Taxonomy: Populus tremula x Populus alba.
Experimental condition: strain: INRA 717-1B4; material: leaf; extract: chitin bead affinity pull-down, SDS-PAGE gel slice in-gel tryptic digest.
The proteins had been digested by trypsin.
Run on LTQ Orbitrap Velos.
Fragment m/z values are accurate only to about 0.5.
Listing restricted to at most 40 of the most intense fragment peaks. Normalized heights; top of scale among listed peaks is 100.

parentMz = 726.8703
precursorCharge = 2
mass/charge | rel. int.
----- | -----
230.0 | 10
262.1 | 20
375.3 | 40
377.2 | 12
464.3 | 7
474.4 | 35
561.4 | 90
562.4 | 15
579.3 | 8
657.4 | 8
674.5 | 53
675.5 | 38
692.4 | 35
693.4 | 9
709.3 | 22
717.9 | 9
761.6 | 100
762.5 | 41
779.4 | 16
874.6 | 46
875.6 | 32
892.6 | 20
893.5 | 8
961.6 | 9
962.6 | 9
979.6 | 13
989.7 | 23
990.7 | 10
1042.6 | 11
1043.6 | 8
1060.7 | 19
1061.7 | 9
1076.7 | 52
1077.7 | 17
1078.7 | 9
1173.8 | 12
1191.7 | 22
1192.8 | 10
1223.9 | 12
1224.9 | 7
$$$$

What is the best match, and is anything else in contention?
DNFSDLSLSVISR
How sure: firm, 99%
Also possible: none

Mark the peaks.
761.6: y7
561.4: y5
674.5: y6
1076.7: y10
874.6: y8
762.5: y7 13C
375.3: y3
474.4: y4
692.4: b6
875.6: y8 13C
989.7: y9
1191.7: b11
892.6: b8
262.1: y2
1060.7: b10-H2O
1077.7: y10 13C
779.4: b7
979.6: b9
377.2: b3
1223.9: y11
990.7: y9 13C
1192.8: b11 13C
1061.7: b10-H2O 13C
717.9: p-H2O(2+)
962.6: b9-NH3
693.4: b6 13C
961.6: b9-H2O
579.3: b5
893.5: b8 13C
464.3: b4
1224.9: y11 13C